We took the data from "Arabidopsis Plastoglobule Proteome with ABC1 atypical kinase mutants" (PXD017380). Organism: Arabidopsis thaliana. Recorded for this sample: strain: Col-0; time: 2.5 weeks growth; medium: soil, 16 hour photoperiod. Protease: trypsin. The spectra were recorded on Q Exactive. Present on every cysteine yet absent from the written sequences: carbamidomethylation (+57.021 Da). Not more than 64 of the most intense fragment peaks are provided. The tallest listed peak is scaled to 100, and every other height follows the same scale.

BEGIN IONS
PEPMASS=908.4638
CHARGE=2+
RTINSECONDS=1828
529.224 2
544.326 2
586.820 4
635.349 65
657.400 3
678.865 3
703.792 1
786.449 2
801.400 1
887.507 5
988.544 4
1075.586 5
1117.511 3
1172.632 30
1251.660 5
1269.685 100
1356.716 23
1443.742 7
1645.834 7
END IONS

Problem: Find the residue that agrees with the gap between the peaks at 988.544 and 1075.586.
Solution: Subtraction gives 87.042, which matches the residue mass of serine (S) (87.032).

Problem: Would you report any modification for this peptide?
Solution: No, none.

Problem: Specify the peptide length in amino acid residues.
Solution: Number of residues: 17.

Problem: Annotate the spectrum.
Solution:
529.224	b6-H2O+
544.326	y4+
586.820	y10++
635.349	y11++
657.400	y5+
678.865	y12++
786.449	y6+
887.507	y7+
988.544	y8+
1075.586	y9+
1172.632	y10+
1251.660	y11-H2O+
1269.685	y11+
1356.716	y12+
1443.742	y13+
1645.834	y15+

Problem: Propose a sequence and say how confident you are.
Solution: AVDSSSPPSTTELQIQR
How sure: confident
Close rivals: none in contention

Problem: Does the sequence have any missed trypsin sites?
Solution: Zero.

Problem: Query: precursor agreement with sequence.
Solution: The error is +6.6 ppm relative to the theoretical m/z of 908.4578.

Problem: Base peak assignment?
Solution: That peak, m/z 1269.685, is y11+: the last 11 residues (PPSTTELQIQR), charge 1+.